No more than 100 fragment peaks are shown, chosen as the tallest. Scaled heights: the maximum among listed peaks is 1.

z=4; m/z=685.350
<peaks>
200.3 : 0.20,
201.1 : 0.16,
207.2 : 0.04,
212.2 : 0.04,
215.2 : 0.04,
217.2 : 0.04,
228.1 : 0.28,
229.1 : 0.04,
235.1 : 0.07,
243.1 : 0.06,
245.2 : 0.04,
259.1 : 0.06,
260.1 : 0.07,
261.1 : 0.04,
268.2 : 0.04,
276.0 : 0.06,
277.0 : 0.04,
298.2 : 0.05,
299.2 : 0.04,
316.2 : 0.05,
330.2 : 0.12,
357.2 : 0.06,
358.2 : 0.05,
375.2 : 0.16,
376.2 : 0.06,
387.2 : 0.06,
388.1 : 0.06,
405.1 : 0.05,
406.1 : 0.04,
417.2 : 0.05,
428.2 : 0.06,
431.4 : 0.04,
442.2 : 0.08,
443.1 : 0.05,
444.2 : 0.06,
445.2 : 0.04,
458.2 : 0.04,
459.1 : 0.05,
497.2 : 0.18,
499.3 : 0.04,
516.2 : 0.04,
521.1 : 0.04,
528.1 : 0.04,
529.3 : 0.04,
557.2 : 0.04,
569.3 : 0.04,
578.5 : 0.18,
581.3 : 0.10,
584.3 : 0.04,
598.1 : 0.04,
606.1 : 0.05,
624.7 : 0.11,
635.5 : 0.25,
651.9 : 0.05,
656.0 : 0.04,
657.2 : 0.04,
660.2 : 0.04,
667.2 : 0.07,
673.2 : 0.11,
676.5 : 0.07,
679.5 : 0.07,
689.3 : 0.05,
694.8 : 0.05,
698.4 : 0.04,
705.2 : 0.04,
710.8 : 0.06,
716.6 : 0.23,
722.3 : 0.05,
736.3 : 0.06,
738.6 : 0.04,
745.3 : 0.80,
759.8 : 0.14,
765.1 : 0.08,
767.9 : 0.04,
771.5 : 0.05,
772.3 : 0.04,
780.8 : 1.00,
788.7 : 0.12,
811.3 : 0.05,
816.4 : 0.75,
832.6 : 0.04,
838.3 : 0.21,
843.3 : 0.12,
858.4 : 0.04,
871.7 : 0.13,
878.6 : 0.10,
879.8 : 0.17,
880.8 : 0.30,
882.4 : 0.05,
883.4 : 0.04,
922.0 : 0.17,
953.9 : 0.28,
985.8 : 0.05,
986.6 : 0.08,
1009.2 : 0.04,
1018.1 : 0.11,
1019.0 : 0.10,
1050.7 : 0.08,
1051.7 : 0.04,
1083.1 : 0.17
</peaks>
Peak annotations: y4 = 442.2, y10(2+) = 578.5, y12(2+) +YI = 716.6, y13(2+) +G = 745.3, y14(2+) +A = 780.8, y16(2+) +QA = 879.8, y17(2+) +M[+15.9949] = 953.9, y18(2+) +E = 1018.1, y20(3+) +LE = 759.8, b2 +NL = 228.1, b3 +F = 375.2, y13(3+) or y9(2+) = 497.2, y15(2+) or b7-NH3 = 816.4, b3+i = 376.2
Candidate sequences:
1. NLFSLEEM[+15.9949]QAAGYIYHSIGRPAVR (confidence 99%)
Modifications: oxidation on M8
Chemical formula: C122H188N34O36S
Calculated mass: 2737.3646 Da
Explained intensity: 43%
Cleavages seen: 11 of 23
Protein match: UDP-glucose 6-dehydrogenase TuaD (tuaD, O32271)
Species: Bacillus subtilis
Precursor neutral mass: 2737.371 Da
Order not fixed by the main ion series: N1-L2, L5-E6, Q9-A10, Y13-I14, Y15-R20, P21-R24

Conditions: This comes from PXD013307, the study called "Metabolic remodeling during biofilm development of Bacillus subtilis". The sample comes from Bacillus subtilis subsp. subtilis NCIB 3610 = ATCC 6051 = DSM 10. Conditions of this sample: strain: NCIB 3610; material: pellicle biofilm cells; time: 32 h. Enzyme: trypsin. Fragmentation by HCD. Fragment masses are of low resolution, good to about 0.5 m/z.